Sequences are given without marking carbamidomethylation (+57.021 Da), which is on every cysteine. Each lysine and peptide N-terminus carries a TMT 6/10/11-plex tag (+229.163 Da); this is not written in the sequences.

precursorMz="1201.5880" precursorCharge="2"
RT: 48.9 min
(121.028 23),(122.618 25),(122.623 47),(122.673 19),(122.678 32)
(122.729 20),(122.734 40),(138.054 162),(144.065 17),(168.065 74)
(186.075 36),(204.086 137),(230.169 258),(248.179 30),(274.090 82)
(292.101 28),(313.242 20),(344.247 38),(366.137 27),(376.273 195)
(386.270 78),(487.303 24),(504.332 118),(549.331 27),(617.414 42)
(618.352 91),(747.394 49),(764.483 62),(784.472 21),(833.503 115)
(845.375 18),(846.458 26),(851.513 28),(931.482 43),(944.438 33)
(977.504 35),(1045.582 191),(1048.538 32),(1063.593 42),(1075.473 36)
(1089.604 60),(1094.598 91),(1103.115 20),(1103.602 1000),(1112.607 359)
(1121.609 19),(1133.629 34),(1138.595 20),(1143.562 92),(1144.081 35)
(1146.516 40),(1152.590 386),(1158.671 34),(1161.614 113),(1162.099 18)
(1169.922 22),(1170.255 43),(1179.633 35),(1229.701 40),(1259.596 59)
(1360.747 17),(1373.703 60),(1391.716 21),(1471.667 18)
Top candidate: RYS[+79.9663]EVMALPDS[+79.9663]FIQK [0.99]
PTMs: phosphorylation on S3 and phosphorylation on S11
Monoisotopic mass: 2401.1560 Da
Error: +2.3 ppm
Protein: Pyruvate kinase (pklr, Q7SXK3)
Protein positions: 7-21
Organism: Danio rerio
Neutral mass: 2401.161 Da
Residues the ladder does not order: S3-E4, P9-D10
Fragment matches: 376.273 (y1), 504.332 (y2), 617.414 (y3), 764.483 (y4), 931.482 (y5), 1143.562 (y7), 386.270 (b1), 549.331 (b2), 845.375 (b4), 944.438 (b5), 1075.473 (b6), 1146.516 (b7), 1259.596 (b8), 1471.667 (b10), 487.303 (y2-NH3), 833.503 (y5-H3PO4), 1045.582 (y7-H3PO4), 1158.671 (y8-H3PO4), 1229.701 (y9-H3PO4), 1360.747 (y10-H3PO4), 618.352 (b3-H3PO4), 747.394 (b4-H3PO4), 846.458 (b5-H3PO4), 977.504 (b6-H3PO4), 1048.538 (b7-H3PO4), 1161.614 (b8-H3PO4), 1373.703 (b10-H3PO4), 1152.590 (precursor-H3PO4^2+), 230.169 (intact tag)

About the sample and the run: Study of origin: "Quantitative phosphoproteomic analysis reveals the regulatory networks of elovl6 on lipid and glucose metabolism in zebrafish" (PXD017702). The sample was obtained from Danio rerio. The sample: material: liver; extract: IMAC phosphopeptide enrichment; tmt mix: wild type and elovl6 knockout livers. The digest was prepared with trypsin. Fragment spectra were generated by HCD and measured on Q Exactive Plus.